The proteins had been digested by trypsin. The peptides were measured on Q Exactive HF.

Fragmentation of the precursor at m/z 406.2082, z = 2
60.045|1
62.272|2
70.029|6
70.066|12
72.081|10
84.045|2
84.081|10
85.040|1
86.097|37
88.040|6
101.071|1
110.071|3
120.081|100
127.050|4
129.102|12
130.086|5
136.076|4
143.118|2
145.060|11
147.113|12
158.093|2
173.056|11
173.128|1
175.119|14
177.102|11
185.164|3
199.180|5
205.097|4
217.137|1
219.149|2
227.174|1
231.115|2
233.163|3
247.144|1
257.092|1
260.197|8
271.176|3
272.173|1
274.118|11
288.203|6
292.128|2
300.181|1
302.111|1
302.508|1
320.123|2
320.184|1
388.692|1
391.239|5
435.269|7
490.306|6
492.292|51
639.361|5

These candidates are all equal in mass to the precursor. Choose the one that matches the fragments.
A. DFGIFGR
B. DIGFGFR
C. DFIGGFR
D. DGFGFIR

D, that is, DGFGFIR. The number of matched b and y ions is 3 for A, 1 for B, 1 for C and 8 for D.

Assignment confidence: high
Identified fragments:
mz,ion
175.119,y1 +R
288.203,y2 +I
435.269,y3 +F
492.292,y4 +G
639.361,y5 +F
320.184,y5++
173.056,b2 +DG
320.123,b3 +F
158.093,y1-NH3
271.176,y2-NH3
302.111,b3-H2O
88.040,a1
145.060,a2
292.128,a3
177.102,internal-GF-CO
205.097,internal-GF
86.097,immonium L/I
120.081,immonium F